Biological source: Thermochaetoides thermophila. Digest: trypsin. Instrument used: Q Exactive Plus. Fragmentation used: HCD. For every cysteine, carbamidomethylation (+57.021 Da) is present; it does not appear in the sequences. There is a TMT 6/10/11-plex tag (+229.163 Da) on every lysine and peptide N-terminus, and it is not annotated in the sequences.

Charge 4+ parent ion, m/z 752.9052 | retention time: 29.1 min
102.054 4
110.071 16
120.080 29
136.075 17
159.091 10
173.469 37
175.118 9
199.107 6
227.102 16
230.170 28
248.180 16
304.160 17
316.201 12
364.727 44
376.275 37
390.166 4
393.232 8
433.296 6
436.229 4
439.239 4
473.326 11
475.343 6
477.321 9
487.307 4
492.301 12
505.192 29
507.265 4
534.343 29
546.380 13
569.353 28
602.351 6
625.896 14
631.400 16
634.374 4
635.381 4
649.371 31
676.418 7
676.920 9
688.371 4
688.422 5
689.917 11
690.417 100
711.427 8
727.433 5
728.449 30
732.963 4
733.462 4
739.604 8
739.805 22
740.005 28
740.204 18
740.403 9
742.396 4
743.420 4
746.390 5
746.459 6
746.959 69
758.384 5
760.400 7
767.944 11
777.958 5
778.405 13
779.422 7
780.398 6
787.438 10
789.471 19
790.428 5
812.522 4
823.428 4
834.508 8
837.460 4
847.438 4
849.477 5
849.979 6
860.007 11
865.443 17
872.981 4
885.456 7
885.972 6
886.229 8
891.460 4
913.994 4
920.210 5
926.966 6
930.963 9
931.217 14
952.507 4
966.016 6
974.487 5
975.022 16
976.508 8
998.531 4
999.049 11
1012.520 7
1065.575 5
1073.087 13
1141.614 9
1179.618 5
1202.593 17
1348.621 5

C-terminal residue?
Lysine (K)

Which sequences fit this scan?
1) KGPAPLN(+0.98)LEIPEYDFSEDGTK, 90%

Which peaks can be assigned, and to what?
102.054: immonium E
120.080: immonium F
136.075: immonium Y
230.170: intact tag
376.275: y1
390.166: int(PEY)
477.321: y2
505.192: int(PEYD)
534.343: y3
569.353: b7^2
625.896: b8^2
649.371: y4
690.417: b9^2
746.959: b10^2
760.400: y5-H2O
778.405: y5
847.438: y6-H2O
860.007: b12^2
865.443: y6
999.049: b14^2
1012.520: y7
1202.593: y20-H2O^2

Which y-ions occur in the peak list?
y1, y2, y3, y4, y5, y6 and y7.

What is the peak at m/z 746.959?
m/z 746.959 is assigned as b10^2, that is, the first 10 residues (KGPAPLNLEI), charge 2+.

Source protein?
Cytochrome b-c1 complex subunit Rieske, mitochondrial (CTHT_0036520, G0S7E0, Chaetomium thermophilum), residues 211 to 231.

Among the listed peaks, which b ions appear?
b7, b8, b9, b10, b12 and b14.